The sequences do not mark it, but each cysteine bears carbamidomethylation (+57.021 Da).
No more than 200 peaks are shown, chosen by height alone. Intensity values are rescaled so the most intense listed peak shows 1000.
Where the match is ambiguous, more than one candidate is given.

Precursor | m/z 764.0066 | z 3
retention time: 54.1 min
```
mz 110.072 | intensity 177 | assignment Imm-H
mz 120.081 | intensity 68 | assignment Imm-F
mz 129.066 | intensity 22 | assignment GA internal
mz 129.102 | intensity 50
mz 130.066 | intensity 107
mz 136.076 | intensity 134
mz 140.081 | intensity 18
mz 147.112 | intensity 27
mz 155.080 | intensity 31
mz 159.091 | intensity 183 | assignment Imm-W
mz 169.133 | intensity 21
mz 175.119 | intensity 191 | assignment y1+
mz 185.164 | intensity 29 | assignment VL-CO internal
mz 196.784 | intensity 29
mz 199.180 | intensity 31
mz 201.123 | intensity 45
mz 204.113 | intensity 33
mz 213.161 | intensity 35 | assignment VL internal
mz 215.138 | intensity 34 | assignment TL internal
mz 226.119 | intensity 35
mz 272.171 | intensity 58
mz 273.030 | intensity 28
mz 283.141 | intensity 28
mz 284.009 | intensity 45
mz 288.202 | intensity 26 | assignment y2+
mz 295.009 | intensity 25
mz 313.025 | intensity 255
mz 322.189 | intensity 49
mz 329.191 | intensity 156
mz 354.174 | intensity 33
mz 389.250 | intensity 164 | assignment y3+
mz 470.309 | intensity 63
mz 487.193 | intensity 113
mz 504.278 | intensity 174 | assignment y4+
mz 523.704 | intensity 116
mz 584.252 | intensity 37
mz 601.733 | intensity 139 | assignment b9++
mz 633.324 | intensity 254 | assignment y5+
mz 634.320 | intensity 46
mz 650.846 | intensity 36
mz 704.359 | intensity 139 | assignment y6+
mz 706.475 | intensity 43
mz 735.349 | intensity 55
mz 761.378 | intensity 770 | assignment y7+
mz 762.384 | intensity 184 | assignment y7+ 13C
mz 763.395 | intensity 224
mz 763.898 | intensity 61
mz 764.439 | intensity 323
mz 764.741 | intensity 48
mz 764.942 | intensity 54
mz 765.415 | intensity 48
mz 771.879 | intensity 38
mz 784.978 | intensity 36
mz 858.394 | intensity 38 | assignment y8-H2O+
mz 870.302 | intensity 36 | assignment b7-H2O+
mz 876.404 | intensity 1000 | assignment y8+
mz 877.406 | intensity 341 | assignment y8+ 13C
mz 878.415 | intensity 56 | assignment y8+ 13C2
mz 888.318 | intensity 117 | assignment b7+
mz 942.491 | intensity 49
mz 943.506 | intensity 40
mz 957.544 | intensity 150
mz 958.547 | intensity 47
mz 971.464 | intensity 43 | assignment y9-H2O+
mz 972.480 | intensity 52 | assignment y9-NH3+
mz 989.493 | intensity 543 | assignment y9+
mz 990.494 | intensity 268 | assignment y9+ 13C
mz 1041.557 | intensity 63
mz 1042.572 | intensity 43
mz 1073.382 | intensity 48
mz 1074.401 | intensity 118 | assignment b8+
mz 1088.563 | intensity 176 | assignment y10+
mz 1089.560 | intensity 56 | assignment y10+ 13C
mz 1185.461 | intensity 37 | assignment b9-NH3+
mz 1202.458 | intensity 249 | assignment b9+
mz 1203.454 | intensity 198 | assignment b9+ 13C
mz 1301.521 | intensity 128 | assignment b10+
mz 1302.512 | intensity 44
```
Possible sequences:
1) [Carbamyl]-DFSHPCTWQVLDGAEDTLR, probability 0.90
Precursor mass error: -6.1 ppm
Cleavages seen: 12 of 18
Source protein: Haloacid dehalogenase-like hydrolase domain-containing protein 3 (HDHD3, Q9BSH5)
Residues whose order the peaks leave open: D1-T7

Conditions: Sample from Homo sapiens. Digestion enzyme: trypsin. The experiment used HCD for fragmentation.